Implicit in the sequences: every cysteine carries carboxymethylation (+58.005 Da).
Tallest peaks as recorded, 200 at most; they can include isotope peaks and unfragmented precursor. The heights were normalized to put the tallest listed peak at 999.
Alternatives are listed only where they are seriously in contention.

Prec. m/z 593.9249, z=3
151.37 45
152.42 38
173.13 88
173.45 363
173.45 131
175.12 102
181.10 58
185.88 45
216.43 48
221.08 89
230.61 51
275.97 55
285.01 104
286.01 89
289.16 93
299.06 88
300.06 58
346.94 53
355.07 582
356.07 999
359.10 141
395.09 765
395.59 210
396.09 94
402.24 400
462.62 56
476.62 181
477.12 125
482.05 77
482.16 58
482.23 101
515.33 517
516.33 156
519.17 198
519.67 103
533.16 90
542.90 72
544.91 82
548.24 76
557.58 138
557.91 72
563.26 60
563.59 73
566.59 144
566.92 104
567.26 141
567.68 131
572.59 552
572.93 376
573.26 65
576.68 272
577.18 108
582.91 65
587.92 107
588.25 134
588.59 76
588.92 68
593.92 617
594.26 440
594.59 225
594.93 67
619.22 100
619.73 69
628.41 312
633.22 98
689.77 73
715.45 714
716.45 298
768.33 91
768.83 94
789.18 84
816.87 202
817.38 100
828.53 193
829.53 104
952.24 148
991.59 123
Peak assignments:
175.12	y1 +R
289.16	y2 +N
402.24	y3 +L
515.33	y4 +I
628.41	y5 +L
715.45	y6 +S
828.53	y7 +L
991.59	y8 +Y
768.33	y12++
816.87	y13++ +P
544.91	y13+++
789.18	b6
952.24	b7 +Y
181.10	b2-CH4SO
572.59	precursor-CH4SO+++
587.92	precursor-H2O+++
588.25	precursor-NH3+++
593.92	precursor+++
516.33	y4 iso1
572.93	precursor-CH4SO+++ iso1
573.26	precursor-CH4SO+++ iso2
594.26	precursor+++ iso1
594.59	precursor+++ iso2
594.93	precursor+++ iso3
716.45	y6 iso1
768.83	y12++ iso1
829.53	y7 iso1
Candidates: {"M[Oxidation]PCTEDYLSLILNR + a calcium ion in place of two protons (+37.947 Da) (site open)": "85%"}
Protein's organism: Bos taurus

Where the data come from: The specimen is from Homo sapiens. Recorded for this sample: strain: adipose-derived mesenchymal stromal cells; material: conditioned medium; treatment: none (resting); extract: proteins retained on 3 kDa filter. The enzyme used for digestion was trypsin. Which instrument? Orbitrap Fusion.